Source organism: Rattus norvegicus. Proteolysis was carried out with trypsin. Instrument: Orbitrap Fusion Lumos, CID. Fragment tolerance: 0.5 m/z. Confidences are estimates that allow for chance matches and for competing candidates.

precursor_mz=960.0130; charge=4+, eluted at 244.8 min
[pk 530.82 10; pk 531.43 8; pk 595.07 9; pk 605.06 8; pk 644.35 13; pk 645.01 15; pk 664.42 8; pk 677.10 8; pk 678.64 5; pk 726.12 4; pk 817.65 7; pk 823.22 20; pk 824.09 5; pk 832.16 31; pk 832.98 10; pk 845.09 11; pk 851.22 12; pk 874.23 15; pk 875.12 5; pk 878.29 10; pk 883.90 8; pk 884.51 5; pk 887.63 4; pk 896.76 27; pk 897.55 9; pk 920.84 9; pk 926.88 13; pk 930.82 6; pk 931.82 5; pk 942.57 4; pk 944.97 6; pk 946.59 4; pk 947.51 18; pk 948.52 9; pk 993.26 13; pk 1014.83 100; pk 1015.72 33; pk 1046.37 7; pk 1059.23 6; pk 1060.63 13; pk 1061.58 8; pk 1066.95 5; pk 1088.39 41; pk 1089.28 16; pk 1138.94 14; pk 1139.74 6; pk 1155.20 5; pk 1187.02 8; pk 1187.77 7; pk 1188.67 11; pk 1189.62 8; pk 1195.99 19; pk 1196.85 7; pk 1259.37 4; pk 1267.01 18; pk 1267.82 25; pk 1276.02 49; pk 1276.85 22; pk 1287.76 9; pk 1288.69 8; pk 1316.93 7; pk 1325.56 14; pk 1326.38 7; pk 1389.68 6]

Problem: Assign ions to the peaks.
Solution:
y9(2+): 605.06
b4: 664.42
y16(3+): 677.10
y10(2+): 678.64
y12(2+): 817.65
b12(2+): 832.16
y13(2+): 874.23
y22(3+): 926.88
y14(2+): 930.82
b14-H2O(2+): 944.97
b6: 947.51
b6+i: 948.52
y16(2+): 1014.83
b7: 1060.63
b7+i: 1061.58
y17(2+): 1088.39
y18(2+): 1138.94
b8: 1188.67
b8+i: 1189.62
y19(2+): 1195.99
y20(2+): 1276.02
b9: 1287.76
b9+i: 1288.69
y21(2+): 1325.56

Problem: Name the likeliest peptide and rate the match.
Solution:
* (tmt)-LFSSPWLQVC(cam)NTFPAIIDYFPGSHNQVLK(tmt) 99%

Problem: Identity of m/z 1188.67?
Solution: The peak at m/z 1188.67 is the ion b8, which here means the first 8 residues (LFSSPWLQ), charge 1+.

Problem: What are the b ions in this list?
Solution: b4, b6, b7, b8, b9 and b12.

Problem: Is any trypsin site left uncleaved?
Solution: Zero missed sites.

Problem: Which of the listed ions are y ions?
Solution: y9, y10, y12, y13, y14, y16, y17, y18, y19, y20, y21 and y22.